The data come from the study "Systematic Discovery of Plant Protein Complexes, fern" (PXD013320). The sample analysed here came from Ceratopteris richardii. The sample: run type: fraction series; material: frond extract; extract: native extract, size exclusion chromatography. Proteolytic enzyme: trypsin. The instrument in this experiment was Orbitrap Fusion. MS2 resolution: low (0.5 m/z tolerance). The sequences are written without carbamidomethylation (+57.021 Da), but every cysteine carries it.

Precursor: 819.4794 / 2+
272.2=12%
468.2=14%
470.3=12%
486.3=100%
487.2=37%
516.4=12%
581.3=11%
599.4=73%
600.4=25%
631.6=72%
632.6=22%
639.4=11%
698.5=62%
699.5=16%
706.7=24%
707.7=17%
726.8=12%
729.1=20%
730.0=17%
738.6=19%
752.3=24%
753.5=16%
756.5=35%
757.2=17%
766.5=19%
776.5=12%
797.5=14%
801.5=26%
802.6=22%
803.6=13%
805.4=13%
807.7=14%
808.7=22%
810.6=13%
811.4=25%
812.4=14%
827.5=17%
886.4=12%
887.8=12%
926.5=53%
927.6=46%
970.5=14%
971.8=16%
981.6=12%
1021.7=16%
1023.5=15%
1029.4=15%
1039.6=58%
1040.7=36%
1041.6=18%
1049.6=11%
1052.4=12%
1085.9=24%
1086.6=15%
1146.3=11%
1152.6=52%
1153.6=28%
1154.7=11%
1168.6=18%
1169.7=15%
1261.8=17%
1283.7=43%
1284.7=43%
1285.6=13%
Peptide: [+42.0106]-ALKDELDIVIPTIR 99%
PTMs: acetylation on the N-terminus | Elemental formula: C74H128N18O23 | Calculated mass: 1636.9400 Da | Error: +2.6 ppm | Backbone bonds with an ion: 8 of 13 | Observed mass: 1636.944 Da | Stretches of unproven order: A1-L2, V9-I10, P11-R14
Annotation:
272.2=12% unassigned
468.2=14% y4-H2O
470.3=12% b4
486.3=100% y4
487.2=37% y4 M+1
516.4=12% unassigned
581.3=11% b5-H2O or y5-H2O
599.4=73% y5 or b5
600.4=25% unassigned
631.6=72% unassigned
632.6=22% unassigned
639.4=11% unassigned
698.5=62% y6
699.5=16% y6 M+1
706.7=24% y12++
707.7=17% unassigned
726.8=12% unassigned
729.1=20% unassigned
730.0=17% unassigned
738.6=19% unassigned
752.3=24% unassigned
753.5=16% unassigned
756.5=35% unassigned
757.2=17% unassigned
766.5=19% unassigned
776.5=12% unassigned
797.5=14% unassigned
801.5=26% unassigned
802.6=22% unassigned
803.6=13% unassigned
805.4=13% unassigned
807.7=14% unassigned
808.7=22% unassigned
810.6=13% precursor-H2O++
811.4=25% y7
812.4=14% y7 M+1
827.5=17% b7
886.4=12% unassigned
887.8=12% unassigned
926.5=53% y8
927.6=46% unassigned
970.5=14% unassigned
971.8=16% unassigned
981.6=12% unassigned
1021.7=16% y9-H2O or b9-H2O
1023.5=15% unassigned
1029.4=15% unassigned
1039.6=58% y9
1040.7=36% y9 M+1
1041.6=18% unassigned
1049.6=11% unassigned
1052.4=12% unassigned
1085.9=24% unassigned
1086.6=15% unassigned
1146.3=11% unassigned
1152.6=52% b10
1153.6=28% b10 M+1
1154.7=11% unassigned
1168.6=18% y10
1169.7=15% y10 M+1
1261.8=17% unassigned
1283.7=43% y11
1284.7=43% y11 M+1
1285.6=13% unassigned